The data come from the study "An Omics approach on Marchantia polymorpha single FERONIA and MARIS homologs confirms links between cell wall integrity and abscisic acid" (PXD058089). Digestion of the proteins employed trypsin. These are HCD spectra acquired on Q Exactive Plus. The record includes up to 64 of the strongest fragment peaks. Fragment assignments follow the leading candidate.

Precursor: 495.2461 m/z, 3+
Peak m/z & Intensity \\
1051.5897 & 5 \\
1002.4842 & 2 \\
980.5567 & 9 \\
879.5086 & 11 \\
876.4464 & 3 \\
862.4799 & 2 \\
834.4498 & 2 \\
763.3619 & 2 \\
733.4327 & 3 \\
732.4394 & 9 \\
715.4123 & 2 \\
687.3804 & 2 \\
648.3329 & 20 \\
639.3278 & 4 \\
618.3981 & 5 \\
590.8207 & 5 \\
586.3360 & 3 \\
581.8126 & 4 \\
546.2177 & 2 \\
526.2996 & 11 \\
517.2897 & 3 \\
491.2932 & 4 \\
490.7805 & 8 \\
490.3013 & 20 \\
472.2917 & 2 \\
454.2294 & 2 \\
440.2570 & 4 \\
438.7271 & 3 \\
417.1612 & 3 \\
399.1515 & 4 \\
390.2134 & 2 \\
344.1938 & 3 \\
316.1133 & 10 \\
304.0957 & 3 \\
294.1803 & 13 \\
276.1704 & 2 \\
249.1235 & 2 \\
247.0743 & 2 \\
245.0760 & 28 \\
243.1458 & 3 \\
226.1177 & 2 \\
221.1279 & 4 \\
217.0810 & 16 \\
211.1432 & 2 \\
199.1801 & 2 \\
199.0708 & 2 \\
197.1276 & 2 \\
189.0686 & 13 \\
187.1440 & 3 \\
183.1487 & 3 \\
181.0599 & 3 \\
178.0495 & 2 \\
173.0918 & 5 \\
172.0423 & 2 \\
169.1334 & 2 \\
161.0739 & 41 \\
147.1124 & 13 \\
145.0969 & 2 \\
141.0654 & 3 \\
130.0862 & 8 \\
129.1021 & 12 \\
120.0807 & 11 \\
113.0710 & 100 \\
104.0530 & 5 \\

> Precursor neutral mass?
1482.716 Da, where the mass equals 3 times (m/z − 1.00728).

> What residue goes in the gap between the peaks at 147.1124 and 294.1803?
Gap of 147.0679 observed, consistent with residue mass 147.0684 for phenylalanine (F).

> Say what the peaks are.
{"104.0530": "Imm-M", "120.0807": "Imm-F", "129.1021": "y1-18", "130.0862": "y1-17", "145.0969": "AT-28 internal", "147.1124": "y1", "161.0739": "a2", "173.0918": "AT internal", "189.0686": "b2", "197.1276": "y3^2", "217.0810": "DE-28 internal", "221.1279": "TF-28 internal", "243.1458": "NK internal", "245.0760": "DE internal", "247.0743": "MD internal", "249.1235": "TF internal", "276.1704": "y2-18", "294.1803": "y2", "304.0957": "b3", "316.1133": "DEA internal", "344.1938": "PVF internal", "390.2134": "FNK internal", "417.1612": "DEAT internal", "440.2570": "y7^2", "472.2917": "y4-18", "490.3013": "y4", "490.7805": "y8^2", "517.2897": "y9-18^2", "526.2996": "y9^2", "581.8126": "y10-18^2", "590.8207": "y10^2", "618.3981": "y5", "639.3278": "y11-18^2", "648.3329": "y11^2", "715.4123": "y6-17", "732.4394": "y6", "862.4799": "y7-17", "879.5086": "y7", "980.5567": "y8", "1051.5897": "y9"}

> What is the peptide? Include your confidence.
GMDEATFNKPVFK
Reliability: almost certain
Next best: none found

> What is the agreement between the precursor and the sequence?
The calculated value is m/z 495.2465, and the resulting error is -0.8 ppm.

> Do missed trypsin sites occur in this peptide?
Missed cleavages: none.

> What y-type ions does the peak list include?
y1, y2, y3, y4, y5, y6, y7, y8, y9, y10 and y11.